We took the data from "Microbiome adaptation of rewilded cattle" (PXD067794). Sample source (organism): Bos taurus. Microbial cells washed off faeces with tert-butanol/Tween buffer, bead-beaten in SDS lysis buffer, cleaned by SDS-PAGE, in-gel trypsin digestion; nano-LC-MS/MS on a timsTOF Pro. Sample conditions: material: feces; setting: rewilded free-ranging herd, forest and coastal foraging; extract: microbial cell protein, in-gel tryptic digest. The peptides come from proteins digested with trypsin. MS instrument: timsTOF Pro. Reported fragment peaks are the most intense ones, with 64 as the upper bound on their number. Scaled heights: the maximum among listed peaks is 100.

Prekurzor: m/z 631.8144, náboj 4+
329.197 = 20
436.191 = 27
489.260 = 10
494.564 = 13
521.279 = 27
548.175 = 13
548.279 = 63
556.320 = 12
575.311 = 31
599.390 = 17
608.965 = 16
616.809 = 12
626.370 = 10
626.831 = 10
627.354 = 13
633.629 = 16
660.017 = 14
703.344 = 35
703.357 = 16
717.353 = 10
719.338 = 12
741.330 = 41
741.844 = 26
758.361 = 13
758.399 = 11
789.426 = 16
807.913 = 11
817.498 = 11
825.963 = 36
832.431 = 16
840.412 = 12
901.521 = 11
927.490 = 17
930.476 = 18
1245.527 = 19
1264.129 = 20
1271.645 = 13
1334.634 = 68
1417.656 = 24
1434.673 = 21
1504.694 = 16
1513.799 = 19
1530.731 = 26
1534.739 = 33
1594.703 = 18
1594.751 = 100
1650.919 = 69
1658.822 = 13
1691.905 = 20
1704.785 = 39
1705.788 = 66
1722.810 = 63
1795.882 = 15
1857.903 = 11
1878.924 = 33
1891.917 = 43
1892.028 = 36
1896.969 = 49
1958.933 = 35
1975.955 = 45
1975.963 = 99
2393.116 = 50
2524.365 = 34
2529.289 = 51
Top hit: SHNPIPGVQLM[Oxidation]GM[Oxidation]GFHFLAGEPR
Confidence: 0.90
Could also be: nothing close
Modifications: oxidation on M11 and oxidation on M13 | Calculated monoisotopic mass: 2523.2151 Da | Matched intensity: 36% | Bond coverage: 9 of 22 | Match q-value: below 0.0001 | Taxon: Bos taurus | Measured neutral mass: 2523.228 Da
Interpreted peaks:
329.197 = 20 [?]
436.191 = 27 [b4]
489.260 = 10 [?]
494.564 = 13 [y13 3+]
521.279 = 27 [?]
548.175 = 13 [?]
548.279 = 63 [?]
556.320 = 12 [?]
575.311 = 31 [?]
599.390 = 17 [?]
608.965 = 16 [?]
616.809 = 12 [?]
626.370 = 10 [?]
626.831 = 10 [?]
627.354 = 13 [?]
633.629 = 16 [?]
660.017 = 14 [?]
703.344 = 35 [?]
703.357 = 16 [b7]
717.353 = 10 [?]
719.338 = 12 [?]
741.330 = 41 [y13 2+]
741.844 = 26 [?]
758.361 = 13 [?]
758.399 = 11 [?]
789.426 = 16 [y7]
807.913 = 11 [?]
817.498 = 11 [?]
825.963 = 36 [?]
832.431 = 16 [?]
840.412 = 12 [?]
901.521 = 11 [?]
927.490 = 17 [?]
930.476 = 18 [b9]
1245.527 = 19 [?]
1264.129 = 20 [?]
1271.645 = 13 [?]
1334.634 = 68 [y12]
1417.656 = 24 [?]
1434.673 = 21 [b14-NH3]
1504.694 = 16 [?]
1513.799 = 19 [?]
1530.731 = 26 [?]
1534.739 = 33 [b15-CH4SO]
1594.703 = 18 [?]
1594.751 = 100 [y14]
1650.919 = 69 [?]
1658.822 = 13 [y15-CH4SO]
1691.905 = 20 [?]
1704.785 = 39 [y15-H2O]
1705.788 = 66 [y15-NH3]
1722.810 = 63 [y15]
1795.882 = 15 [?]
1857.903 = 11 [?]
1878.924 = 33 [y17]
1891.917 = 43 [?]
1892.028 = 36 [?]
1896.969 = 49 [?]
1958.933 = 35 [y18-NH3]
1975.955 = 45 [y18]
1975.963 = 99 [?]
2393.116 = 50 [?]
2524.365 = 34 [?]
2529.289 = 51 [?]